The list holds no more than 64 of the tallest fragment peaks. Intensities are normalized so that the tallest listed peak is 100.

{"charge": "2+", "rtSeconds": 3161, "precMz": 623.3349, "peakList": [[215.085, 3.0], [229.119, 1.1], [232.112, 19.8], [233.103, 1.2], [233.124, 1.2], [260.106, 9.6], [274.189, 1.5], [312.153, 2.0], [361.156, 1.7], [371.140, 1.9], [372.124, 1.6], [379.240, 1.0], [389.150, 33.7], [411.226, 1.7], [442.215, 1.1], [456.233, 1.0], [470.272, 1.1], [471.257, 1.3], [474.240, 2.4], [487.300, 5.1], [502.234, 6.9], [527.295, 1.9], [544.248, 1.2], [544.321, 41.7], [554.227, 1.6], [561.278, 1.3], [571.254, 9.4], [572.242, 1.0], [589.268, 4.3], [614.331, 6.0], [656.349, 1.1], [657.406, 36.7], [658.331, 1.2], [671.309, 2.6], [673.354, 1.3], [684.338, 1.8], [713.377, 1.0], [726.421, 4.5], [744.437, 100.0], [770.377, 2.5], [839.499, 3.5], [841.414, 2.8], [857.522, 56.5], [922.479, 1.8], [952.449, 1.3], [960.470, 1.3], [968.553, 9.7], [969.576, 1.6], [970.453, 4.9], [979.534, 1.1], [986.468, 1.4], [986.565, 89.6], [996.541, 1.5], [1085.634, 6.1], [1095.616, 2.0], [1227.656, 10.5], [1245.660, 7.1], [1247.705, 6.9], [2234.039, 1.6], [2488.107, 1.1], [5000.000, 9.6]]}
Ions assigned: 274.189 (y2 +VR), 487.300 (y4 +NV), 544.321 (y5 +G), 657.406 (y6 +I), 744.437 (y7 +S), 857.522 (y8 +L), 986.565 (y9 +E), 1085.634 (y10 +V), 260.106 (b2 +C[Carbamidomethyl]V), 389.150 (b3 +E), 502.234 (b4 +L), 589.268 (b5 +S), 470.272 (y4-NH3), 527.295 (y5-NH3), 726.421 (y7-H2O), 968.553 (y9-H2O), 371.140 (b3-H2O), 571.254 (b5-H2O), 684.338 (b6-H2O), 232.112 (a2), 361.156 (a3), 474.240 (a4), 614.331 (precursor-H2O++), 1245.660 (precursor), 229.119 (int VE)
Best candidate: C[Carbamidomethyl]VELSIGNVVR (99%)
Modifications: carbamidomethylation on C1 | Monoisotopic mass: 1244.6547 Da | Intensity explained: 85% | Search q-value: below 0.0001

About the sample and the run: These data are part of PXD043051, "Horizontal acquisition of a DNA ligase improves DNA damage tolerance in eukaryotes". The specimen is from Adineta vaga. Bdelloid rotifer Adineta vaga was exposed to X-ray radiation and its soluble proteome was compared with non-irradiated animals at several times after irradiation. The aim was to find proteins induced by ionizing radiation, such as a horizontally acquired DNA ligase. Recorded for this sample: material: whole animal soluble protein extract. Peptides were produced with trypsin as the protease. Acquisition instrument: timsTOF Pro.